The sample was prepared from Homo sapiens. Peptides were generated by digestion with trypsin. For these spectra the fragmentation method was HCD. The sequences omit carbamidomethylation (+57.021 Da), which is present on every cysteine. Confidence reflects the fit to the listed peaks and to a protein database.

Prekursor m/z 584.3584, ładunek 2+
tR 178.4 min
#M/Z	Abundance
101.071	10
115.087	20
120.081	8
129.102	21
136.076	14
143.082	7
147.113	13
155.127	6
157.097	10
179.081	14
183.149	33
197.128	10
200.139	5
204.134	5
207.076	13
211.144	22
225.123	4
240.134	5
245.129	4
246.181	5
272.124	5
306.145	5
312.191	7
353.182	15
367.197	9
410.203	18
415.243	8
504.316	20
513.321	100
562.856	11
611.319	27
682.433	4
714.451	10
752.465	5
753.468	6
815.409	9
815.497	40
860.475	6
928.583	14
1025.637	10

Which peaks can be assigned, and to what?
115.087 a1; 129.102 y1-H2O; 143.082 b1; 147.113 y1; 183.149 int(PL-CO); 211.144 int(PL); 240.134 b2; 246.181 y2; 312.191 int(PLT); 504.316 y10-H2O++; 513.321 y10++; 714.451 y7; 815.497 y8; 928.583 y9; 1025.637 y10

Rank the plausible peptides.
#1 [+43.0058]-VPLTNAVLAVK | 0.99

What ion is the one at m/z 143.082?
m/z 143.082 represents b1, namely the first residue (V), charge 1+.

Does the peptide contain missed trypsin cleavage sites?
None were missed.